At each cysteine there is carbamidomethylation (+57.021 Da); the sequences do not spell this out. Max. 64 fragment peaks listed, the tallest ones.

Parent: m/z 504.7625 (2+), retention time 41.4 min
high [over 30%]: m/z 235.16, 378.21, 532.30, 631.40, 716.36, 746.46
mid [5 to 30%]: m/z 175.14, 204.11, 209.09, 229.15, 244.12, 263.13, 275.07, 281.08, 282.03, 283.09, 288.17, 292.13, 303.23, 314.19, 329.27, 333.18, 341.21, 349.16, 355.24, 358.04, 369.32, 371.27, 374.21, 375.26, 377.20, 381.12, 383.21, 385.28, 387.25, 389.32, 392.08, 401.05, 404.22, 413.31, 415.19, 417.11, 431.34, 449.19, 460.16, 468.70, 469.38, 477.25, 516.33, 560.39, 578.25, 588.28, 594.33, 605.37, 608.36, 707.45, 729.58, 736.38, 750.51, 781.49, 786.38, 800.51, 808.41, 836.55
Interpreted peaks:
- 175.14: y1
- 303.23: y2
- 431.34: y3
- 532.30: y4
- 631.40: y5
- 746.46: y6
- 263.13: b2
- 378.21: b3
- 477.25: b4
- 578.25: b5
- 413.31: y3-H2O
- 560.39: b5-H2O
- 235.16: a2
Putative peptide: VYDVTQQR
Assignment confidence: 0.99
Chemical formula: C43H69N13O15; Precursor mass error: +6.8 ppm; Intensity explained: 45%; Bond coverage: 6 of 7; Measured neutral mass: 1007.510 Da; Order not fixed by the main ion series: V1-Y2

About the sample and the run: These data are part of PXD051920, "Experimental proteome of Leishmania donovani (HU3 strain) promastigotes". The biological source of the sample is Leishmania donovani. Mid-log promastigotes lysed in SDS/urea buffer; S-Trap trypsin digestion or short-run SDS-PAGE in-gel digestion with trypsin or chymotrypsin; C18 desalting; nanoLC (180 min gradient, C18) on LTQ-Orbitrap Velos Pro, top-20 DDA with dynamic exclusion. Experimental condition: strain: HU3; material: promastigote cells; time: mid-logarithmic growth phase; medium: RPMI with 10% fetal bovine serum and hemin. Digested with trypsin. Run on LTQ Orbitrap Velos. Fragments were measured at unit resolution, so match them within 0.5 m/z.